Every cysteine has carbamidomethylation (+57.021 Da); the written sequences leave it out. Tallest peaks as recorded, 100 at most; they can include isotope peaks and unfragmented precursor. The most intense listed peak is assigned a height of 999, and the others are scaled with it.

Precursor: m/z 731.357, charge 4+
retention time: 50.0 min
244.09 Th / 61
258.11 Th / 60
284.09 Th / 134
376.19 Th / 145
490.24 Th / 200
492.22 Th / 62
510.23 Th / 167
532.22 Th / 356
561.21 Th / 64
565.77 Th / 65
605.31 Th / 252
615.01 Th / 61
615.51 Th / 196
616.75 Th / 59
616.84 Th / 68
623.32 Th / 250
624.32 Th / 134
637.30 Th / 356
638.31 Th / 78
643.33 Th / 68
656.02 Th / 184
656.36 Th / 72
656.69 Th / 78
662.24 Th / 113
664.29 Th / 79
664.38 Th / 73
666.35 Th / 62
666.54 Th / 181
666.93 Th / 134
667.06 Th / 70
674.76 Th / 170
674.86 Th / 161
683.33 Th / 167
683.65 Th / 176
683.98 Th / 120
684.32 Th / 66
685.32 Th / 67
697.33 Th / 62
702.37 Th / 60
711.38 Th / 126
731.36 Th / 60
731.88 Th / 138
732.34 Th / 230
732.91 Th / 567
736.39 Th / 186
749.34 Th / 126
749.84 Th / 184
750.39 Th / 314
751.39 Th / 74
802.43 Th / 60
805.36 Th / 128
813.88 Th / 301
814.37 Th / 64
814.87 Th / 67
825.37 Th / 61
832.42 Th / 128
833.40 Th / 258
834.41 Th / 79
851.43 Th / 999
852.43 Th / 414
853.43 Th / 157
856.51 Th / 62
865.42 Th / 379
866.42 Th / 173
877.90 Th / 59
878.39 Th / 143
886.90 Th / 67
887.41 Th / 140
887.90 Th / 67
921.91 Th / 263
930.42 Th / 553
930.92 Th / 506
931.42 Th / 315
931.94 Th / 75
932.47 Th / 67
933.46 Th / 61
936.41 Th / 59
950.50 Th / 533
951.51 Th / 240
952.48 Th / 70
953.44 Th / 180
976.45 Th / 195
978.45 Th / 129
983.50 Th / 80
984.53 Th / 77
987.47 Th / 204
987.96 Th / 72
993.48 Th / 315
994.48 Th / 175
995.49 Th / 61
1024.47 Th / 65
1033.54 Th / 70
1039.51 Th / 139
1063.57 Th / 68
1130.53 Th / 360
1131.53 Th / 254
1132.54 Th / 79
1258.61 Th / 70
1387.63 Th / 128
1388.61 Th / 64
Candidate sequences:
- EAHATLLDVLSEQQEQHQDLFNSNR	99%
Mods: none
Calculated mass: 2921.3904 Da
Bonds covered: 16 of 24
Observed mass: 2921.399 Da
Order not shown by the fragments: E1-T5, E12-Q14, S23-R25
Peaks accounted for:
- internal QD, 244.09
- internal EQ, 258.11
- y3, 376.19
- y4, 490.24
- b5-H2O, 492.22
- b5, 510.23
- y9++, 565.77
- b6-H2O, 605.31
- b6, 623.32
- b6 isotope, 624.32
- y5, 637.30
- y5 isotope, 638.31
- y11-H2O++, 685.32
- parent++++, 731.36
- b7, 736.39
- y12-H2O++, 749.34
- y12-NH3++, 749.84
- y6, 750.39
- y6 isotope, 751.39
- y13-NH3++, 813.88
- b8-H2O, 833.40
- b8-H2O isotope, 834.41
- b8, 851.43
- b8 isotope, 852.43
- b8 2nd isotope, 853.43
- y7, 865.42
- y7 isotope, 866.42
- y14-H2O++, 877.90
- y14-NH3++, 878.39
- y14++, 886.90
- y14++ isotope, 887.41
- y14++ 2nd isotope, 887.90
- y15-NH3++, 921.91
- y15++, 930.42
- y15++ isotope, 930.92
- y15++ 2nd isotope, 931.42
- b9-H2O, 932.47
- b9, 950.50
- b9 isotope, 951.51
- y8-NH3, 976.45
- y16-NH3++, 978.45
- y8, 993.48
- y8 isotope, 994.48
- y8 2nd isotope, 995.49
- b10, 1063.57
- y9, 1130.53
- y9 isotope, 1131.53
- y9 2nd isotope, 1132.54
- y10, 1258.61
- y11, 1387.63

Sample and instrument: Digestion protease: trypsin. Data were collected with HCD fragmentation on Q Exactive HF.